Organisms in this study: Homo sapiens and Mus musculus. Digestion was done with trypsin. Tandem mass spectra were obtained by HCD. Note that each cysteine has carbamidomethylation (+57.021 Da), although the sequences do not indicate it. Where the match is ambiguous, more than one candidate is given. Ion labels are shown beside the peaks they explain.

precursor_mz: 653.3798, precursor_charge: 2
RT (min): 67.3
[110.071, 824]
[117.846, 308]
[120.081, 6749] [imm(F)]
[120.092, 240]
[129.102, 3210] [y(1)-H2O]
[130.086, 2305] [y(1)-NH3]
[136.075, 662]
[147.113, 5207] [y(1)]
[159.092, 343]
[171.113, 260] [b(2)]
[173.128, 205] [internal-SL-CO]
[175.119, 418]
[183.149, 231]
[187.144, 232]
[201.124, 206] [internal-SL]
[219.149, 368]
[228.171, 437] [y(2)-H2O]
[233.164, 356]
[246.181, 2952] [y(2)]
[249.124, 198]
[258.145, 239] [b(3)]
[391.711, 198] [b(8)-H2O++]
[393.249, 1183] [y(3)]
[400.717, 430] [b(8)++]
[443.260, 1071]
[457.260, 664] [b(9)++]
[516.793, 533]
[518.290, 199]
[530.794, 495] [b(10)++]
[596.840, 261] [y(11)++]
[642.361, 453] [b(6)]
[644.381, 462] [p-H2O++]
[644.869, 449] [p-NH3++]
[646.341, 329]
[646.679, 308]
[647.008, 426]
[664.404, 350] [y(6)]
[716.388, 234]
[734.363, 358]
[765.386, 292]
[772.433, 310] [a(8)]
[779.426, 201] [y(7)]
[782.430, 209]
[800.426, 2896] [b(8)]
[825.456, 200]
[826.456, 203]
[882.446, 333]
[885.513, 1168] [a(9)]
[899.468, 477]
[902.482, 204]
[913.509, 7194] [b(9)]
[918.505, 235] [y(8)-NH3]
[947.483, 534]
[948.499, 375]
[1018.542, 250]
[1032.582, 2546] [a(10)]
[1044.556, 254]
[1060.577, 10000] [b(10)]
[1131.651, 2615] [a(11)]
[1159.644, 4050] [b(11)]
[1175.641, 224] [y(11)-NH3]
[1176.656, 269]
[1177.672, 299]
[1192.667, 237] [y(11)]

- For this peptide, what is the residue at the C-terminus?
  K (lysine).

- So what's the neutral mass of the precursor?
  Using (m/z − 1.00728) × 2, the mass is 1304.745 Da.

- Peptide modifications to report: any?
  Negative.

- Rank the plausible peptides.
  LGSLRDSALFVK - very high, 99%

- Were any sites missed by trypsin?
  Number missed: 1, directly after R5.

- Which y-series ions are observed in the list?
  y1, y2, y3, y6, y7 and y11.